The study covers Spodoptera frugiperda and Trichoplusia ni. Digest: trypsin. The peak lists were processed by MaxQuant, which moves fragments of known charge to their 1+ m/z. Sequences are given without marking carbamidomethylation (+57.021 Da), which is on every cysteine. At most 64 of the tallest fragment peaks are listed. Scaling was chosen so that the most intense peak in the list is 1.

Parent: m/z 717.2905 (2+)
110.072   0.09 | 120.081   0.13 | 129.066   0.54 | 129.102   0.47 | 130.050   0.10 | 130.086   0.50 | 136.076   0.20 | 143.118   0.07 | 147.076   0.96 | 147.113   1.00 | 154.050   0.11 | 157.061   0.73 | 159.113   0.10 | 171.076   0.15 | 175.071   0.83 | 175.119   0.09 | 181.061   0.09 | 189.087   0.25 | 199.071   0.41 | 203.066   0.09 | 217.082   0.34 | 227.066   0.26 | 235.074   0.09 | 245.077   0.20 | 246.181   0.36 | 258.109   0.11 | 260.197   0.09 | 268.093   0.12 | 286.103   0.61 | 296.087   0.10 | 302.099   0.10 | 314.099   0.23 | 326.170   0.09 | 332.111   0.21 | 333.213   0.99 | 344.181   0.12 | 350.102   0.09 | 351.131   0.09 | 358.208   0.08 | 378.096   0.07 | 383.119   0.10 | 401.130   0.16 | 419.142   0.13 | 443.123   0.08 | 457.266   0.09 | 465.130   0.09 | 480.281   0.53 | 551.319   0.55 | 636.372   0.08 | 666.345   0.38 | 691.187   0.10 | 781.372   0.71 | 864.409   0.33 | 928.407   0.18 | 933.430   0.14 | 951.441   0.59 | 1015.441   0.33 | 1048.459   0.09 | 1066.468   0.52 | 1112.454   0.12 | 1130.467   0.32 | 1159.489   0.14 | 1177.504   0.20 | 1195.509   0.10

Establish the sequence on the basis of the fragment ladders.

Converting the precursor at m/z 717.2905 (2+) to neutral mass gives 1432.566 Da.

Reading from the C-terminal end, the y series starts at water plus a proton (19.018):
y1 147.113: +128.095 = K
y2 246.181: +99.068 = V
y3 333.213: +87.032 = S
y4 480.281: +147.068 = F
y5 551.319: +71.038 = A
y6 666.345: +115.026 = D
y7 781.372: +115.027 = D
y8 928.407: +147.035 = M(+15.99)
y9 1015.441: +87.034 = S
y10 1130.467: +115.026 = D
From the last y ion to the intact peptide (MH+): 303.11 = residues not identified by this step

b series | from N-terminus | start H+ (1.007):
b2 175.071: +174.064 = a gap consistent with S + S
b4 419.142: +244.071 = perhaps D + E, or M(+15.99) + P (order unknown)

b 175.071 plus y 1130.467 differs from the neutral mass plus two protons by 129.04 = E

Together the steps give <gap 174.064>EDSM[Oxidation]DDAFSVK, with each open stretch written as its mass.

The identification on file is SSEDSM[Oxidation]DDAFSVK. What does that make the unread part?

SS weighs 174.064, for the gap of 174.064.
Its calculated mass is 1432.566 Da, and the precursor gives 1432.566.

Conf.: firm
Peak assignments: 147.113: y1+ | 333.213: y3+ | 147.076: a2+ | 175.071: b2+ | 157.061: b2-H2O+ | 781.372: y7+ | 286.103: b3-H2O+ | 951.441: y9-CH4SO+ | 551.319: y5+ | 480.281: y4+ | 1066.468: y10-CH4SO+ | 130.086: y1-NH3+ | 129.102: y1-H2O+ | 199.071: internal-SE-H2O | 666.345: y6+ | 246.181: y2+ | 217.082: internal-SE | 864.409: y8-CH4SO+ | 1015.441: y9+ | 1130.467: y10+ | 227.066: internal-ED-H2O | 189.087: internal-SE-CO | 314.099: internal-SED-H2O | 332.111: internal-SED | 245.077: internal-ED | 928.407: y8+ | 401.130: b4-H2O+ | 120.081: imm F | 419.142: b4+ | 1112.454: y10-H2O+ | 1195.509: y11-CH4SO+ | 302.099: internal-DDA | 235.074: internal-SM[Oxidation] | 350.102: internal-DSM[Oxidation] | 465.130: internal-DSM[Oxidation]D | 203.066: internal-DS | 378.096: internal-M[Oxidation]DD